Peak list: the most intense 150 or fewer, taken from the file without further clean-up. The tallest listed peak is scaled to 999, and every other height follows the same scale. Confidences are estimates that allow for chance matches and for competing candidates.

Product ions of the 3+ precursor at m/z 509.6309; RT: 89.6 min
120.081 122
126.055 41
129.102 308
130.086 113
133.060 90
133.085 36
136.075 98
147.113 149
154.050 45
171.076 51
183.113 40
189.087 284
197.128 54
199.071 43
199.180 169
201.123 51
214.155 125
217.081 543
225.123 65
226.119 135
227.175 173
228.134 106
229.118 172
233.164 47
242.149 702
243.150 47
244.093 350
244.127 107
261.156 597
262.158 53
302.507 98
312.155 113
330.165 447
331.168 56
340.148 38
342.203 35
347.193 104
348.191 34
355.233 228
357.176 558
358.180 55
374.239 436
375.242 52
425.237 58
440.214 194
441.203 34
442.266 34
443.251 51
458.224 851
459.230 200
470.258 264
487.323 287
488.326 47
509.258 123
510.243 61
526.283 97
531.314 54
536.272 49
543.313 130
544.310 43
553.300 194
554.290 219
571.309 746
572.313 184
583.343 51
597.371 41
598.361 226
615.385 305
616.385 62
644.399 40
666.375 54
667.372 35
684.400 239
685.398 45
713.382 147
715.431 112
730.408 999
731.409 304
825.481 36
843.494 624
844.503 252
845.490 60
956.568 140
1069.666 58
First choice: SEIQILIDQLLNK
Certainty: 0.99
Other candidates: none in contention
Modifications: none; Molecular formula: C68H119N17O22; Monoisotopic mass: 1525.8716 Da; Mass error: -0.4 ppm; Matched intensity: 85%; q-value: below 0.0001; Neutral mass: 1525.871 Da
Annotated peaks:
y1-H2O: 129.10
y1-NH3: 130.09
y1: 147.11
a2: 189.09
b2-H2O: 199.07
int(IL-CO): 199.18
int(ID-CO): 201.12
int(IQ-CO): 214.16
b2: 217.08
int(IL): 227.18
int(LN): 228.13
int(ID): 229.12
int(IQ): 242.15
int(IQ) isotope: 243.15
int(DQ): 244.09
y2-NH3: 244.13
y2: 261.16
y2 isotope: 262.16
b3-H2O: 312.16
b3: 330.17
b3 isotope: 331.17
int(LID): 342.20
int(IQI): 355.23
int(IDQ): 357.18
int(IDQ) isotope: 358.18
y3: 374.24
y3 isotope: 375.24
b4-H2O: 440.21
b4-NH3: 441.20
b4: 458.22
b4 isotope: 459.23
int(LIDQ): 470.26
y4: 487.32
y4 isotope: 488.33
a5: 543.31
b5-H2O: 553.30
b5: 571.31
b5 isotope: 572.31
y5-NH3: 598.36
y5: 615.39
y5 isotope: 616.39
b6-H2O: 666.38
b6: 684.40
b6 isotope: 685.40
y6-NH3: 713.38
y6: 730.41
y6 isotope: 731.41
y7-H2O: 825.48
y7: 843.49
y7 isotope: 844.50
y8: 956.57
y9: 1069.67

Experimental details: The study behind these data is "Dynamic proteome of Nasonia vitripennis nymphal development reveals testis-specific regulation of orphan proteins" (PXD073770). The sample originates from Nasonia vitripennis. Proteolytic enzyme: trypsin. These spectra were measured on Q Exactive HF.